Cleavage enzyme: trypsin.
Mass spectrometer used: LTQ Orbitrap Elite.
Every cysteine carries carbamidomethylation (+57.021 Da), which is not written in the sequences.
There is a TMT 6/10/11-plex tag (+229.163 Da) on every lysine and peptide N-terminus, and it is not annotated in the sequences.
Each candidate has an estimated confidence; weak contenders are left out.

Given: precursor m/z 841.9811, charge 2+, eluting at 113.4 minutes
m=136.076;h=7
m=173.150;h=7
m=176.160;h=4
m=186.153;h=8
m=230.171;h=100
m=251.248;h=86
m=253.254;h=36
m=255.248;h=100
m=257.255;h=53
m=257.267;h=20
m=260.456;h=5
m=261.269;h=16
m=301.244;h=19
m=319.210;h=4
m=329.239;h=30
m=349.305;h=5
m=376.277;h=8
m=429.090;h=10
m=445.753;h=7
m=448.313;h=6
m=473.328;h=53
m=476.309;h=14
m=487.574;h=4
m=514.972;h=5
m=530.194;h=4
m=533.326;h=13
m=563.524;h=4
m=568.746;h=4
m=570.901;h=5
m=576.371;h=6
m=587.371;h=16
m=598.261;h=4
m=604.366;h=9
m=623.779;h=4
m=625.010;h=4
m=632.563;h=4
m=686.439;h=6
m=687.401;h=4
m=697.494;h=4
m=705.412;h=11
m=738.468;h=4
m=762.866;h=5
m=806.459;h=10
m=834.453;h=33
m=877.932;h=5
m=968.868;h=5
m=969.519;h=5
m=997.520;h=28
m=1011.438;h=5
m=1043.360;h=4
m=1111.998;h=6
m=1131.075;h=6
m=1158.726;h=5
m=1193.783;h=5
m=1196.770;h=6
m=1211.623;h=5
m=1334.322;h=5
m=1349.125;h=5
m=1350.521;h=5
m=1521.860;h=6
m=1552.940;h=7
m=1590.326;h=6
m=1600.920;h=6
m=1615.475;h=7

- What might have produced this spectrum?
  VFGATEYVNPK
Confidence: almost certain
Next best: none

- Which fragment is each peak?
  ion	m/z
y1	376.28
y2	473.33
y3	587.37
y4	686.44
b1	329.24
b2	476.31
b3	533.33
b4	604.37
b5	705.41
b6	834.45
b7	997.52
b5-18	687.40
a1	301.24
a2	448.31
a4	576.37
a6	806.46
a7	969.52
imm(Y)	136.08
whole tag	230.17

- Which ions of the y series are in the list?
  y1, y2, y3 and y4.

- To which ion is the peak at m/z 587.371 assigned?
  What appears at m/z 587.371 is y3, namely the last 3 residues (NPK), charge 1+.

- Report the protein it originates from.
  Alcohol dehydrogenase 1 (A0A3Q2D7Y6), residues 236 to 246 (not unique: other genes encoding it, 1).